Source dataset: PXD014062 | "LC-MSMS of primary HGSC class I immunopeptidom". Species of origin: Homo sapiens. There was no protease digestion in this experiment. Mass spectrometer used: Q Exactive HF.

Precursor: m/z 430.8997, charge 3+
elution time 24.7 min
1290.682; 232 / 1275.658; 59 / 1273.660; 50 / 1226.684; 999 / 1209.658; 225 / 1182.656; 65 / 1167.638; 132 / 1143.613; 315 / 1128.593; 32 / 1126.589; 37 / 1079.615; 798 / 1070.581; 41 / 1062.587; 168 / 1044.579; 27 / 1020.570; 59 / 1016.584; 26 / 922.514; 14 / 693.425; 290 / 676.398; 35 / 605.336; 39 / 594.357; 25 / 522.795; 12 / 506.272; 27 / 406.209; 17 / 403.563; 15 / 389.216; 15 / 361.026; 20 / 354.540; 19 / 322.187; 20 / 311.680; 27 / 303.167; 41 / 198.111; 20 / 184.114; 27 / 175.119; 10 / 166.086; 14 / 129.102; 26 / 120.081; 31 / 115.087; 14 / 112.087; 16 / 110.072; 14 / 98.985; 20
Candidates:
1. RTHARVM(ox)TRF - probable, 90%
Mods: oxidation on M7
Share of listed intensity explained: 13%
Backbone bonds with an ion: 4 of 9
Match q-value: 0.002
Protein match: Protein transport protein Sec16A (SEC16A, O15027)
Residues: 1656-1665
Taxon: Homo sapiens
Neutral mass: 1289.677 Da
Residues whose order the peaks leave open: R1-H3, A4-R5, V6-T8
Explained peaks: imm H 110.072, imm R-NH3 112.087, imm F 120.081, y1 166.086, b3++ 198.111, b5-NH3++ 303.167, b5++ 311.680, y2 322.187, y3-NH3 406.209, y4-CH4SO 506.272, b5-NH3 605.336, y9-CH4SO 1070.581, prec 1290.682